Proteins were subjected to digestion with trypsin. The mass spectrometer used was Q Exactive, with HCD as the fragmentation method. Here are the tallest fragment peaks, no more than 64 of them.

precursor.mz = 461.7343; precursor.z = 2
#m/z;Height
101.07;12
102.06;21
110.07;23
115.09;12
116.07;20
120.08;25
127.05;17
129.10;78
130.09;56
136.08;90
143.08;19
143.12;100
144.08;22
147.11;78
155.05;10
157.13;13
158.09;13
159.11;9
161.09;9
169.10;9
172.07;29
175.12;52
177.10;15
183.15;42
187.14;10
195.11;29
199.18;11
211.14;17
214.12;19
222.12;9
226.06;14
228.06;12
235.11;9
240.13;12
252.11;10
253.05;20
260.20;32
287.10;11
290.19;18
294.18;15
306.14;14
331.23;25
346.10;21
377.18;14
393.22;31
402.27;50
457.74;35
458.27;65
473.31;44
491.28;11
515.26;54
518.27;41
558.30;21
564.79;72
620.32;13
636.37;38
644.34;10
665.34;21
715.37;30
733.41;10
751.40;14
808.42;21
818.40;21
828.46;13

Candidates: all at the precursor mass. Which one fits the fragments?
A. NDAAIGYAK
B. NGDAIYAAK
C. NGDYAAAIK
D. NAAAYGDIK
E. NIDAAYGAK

(C)
Matched b and y ions per candidate: 2 for A, 6 for B, 10 for C, 3 for D and 2 for E.

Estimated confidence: high
Annotated peaks:
Y immonium 136.08
y(1)-H2O 129.10
y(1) 147.11
y(1)-NH3 130.09
y(4) 402.27
y(5) 473.31
y(6) 636.37
y(2) 260.20
b(2) 172.07
y(3) 331.23
a(2) 144.08
y(8) 808.42
int. AAA 214.12
y(7) 751.40
int. YAA 306.14
int. YAAA 377.18
b(3) 287.10
b(2)-NH3 155.05